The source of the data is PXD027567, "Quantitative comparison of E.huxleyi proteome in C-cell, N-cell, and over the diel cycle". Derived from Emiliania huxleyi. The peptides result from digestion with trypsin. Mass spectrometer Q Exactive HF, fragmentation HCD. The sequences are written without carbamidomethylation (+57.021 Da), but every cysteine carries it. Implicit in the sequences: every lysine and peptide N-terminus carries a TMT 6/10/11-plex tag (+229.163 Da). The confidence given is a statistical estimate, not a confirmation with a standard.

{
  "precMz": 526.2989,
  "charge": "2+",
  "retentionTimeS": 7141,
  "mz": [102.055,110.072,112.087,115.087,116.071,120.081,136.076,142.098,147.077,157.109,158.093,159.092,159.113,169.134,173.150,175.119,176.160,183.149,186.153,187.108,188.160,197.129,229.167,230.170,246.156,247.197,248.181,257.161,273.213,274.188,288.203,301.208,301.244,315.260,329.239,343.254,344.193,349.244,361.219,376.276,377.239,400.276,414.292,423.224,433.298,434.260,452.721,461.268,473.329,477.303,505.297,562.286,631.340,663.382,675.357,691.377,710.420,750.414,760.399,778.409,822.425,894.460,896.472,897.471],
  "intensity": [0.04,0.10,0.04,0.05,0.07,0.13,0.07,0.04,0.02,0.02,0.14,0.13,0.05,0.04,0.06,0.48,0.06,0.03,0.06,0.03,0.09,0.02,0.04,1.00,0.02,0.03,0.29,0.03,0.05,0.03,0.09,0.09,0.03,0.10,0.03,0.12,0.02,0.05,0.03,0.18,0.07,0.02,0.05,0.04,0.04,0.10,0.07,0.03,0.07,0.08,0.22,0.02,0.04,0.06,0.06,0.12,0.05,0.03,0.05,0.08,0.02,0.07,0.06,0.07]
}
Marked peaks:
175.119 → y1+ +R
274.188 → y2+ +V
361.219 → y3+ +S
675.357 → y6+ +GAW
377.239 → b1+ +F
434.260 → b2+ +G
505.297 → b3+ +A
691.377 → b4+ +W
778.409 → b5+ +S
157.109 → y1-H2O+
158.093 → y1-NH3+
257.161 → y2-NH3+
344.193 → y3-NH3+
760.399 → b5-H2O+
349.244 → a1+
477.303 → a3+
663.382 → a4+
750.414 → a5+
112.087 → imm R-NH3
120.081 → imm F
159.092 → imm W
230.170 → tag ion
Candidate: FGAWSVR, 99%
Modifications: only the fixed ones | Bond coverage: 6 of 6 | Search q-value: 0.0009 | Source protein: N-acetyltransferase domain-containing protein (EMIHUDRAFT_414417, R1FSM7) | Position in protein: 40-46 | Species: Emiliania huxleyi | Order not fixed by the main ion series: none